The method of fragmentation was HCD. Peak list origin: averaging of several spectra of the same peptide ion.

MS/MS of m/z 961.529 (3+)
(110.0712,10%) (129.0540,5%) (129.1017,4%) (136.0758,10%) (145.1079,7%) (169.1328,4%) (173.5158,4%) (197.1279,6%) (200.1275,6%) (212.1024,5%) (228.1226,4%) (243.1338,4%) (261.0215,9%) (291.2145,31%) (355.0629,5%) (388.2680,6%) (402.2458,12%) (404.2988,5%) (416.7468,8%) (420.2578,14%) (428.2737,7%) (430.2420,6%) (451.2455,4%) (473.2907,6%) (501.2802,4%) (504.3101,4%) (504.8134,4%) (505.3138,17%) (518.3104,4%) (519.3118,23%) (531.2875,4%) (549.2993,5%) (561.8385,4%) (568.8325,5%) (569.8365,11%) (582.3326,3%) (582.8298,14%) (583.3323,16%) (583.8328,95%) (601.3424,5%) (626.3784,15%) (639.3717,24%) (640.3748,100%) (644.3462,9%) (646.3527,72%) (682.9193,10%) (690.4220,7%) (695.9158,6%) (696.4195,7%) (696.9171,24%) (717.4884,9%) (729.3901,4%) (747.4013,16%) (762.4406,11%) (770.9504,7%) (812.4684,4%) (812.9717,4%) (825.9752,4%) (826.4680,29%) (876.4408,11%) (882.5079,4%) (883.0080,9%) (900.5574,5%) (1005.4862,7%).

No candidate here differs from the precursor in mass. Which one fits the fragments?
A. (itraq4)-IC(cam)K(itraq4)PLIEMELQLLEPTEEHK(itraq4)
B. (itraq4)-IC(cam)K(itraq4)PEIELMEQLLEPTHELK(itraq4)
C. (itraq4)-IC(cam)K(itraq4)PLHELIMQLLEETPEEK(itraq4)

Answer C: (itraq4)-IC(cam)K(itraq4)PLHELIMQLLEETPEEK(itraq4).

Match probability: 99%
What each peak is: y1 291.2145 | y2 420.2578 | y3 549.2993 | y4 646.3527 | y5 747.4013 | y6 876.4408 | y7 1005.4862 | b3 690.4220 | b5 900.5574 | b6^2 519.3118 | b7^2 583.8328 | b8^2 640.3748 | b9^2 696.9171 | b10^2 762.4406 | b11^2 826.4680 | b12^2 883.0080 | y2-H2O 402.2458 | y3-H2O 531.2875 | y5-H2O 729.3901 | int(EL) 243.1338 | immonium H 110.0712 | whole tag 145.1079